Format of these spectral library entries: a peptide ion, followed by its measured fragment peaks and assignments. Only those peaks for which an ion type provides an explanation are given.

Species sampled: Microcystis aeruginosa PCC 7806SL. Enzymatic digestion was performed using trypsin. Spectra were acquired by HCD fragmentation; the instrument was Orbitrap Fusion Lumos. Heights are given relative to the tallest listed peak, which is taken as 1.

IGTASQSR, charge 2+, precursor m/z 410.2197
{"mz": 159.076, "i": 0.02} internal GT, {"mz": 171.112, "i": 0.14} b2, {"mz": 173.091, "i": 0.05} internal TA, {"mz": 175.118, "i": 0.04} y1, {"mz": 254.149, "i": 0.03} b3-H2O,
{"mz": 262.151, "i": 0.03} y2, {"mz": 272.159, "i": 0.04} b3, {"mz": 274.642, "i": 0.01} y5²⁺, {"mz": 316.161, "i": 0.18} y6-H2O²⁺, {"mz": 325.184, "i": 0.03} b4-H2O,
{"mz": 344.672, "i": 0.43} y7-H2O²⁺, {"mz": 390.209, "i": 0.06} y3, {"mz": 401.214, "i": 0.13} precursor-H2O²⁺, {"mz": 460.212, "i": 0.02} y4-NH3, {"mz": 477.241, "i": 0.44} y4,
{"mz": 548.278, "i": 0.33} y5, {"mz": 631.314, "i": 0.02} y6-H2O, {"mz": 649.325, "i": 0.32} y6, {"mz": 688.336, "i": 0.32} y7-H2O, {"mz": 706.347, "i": 1.00} y7
Confidence: confident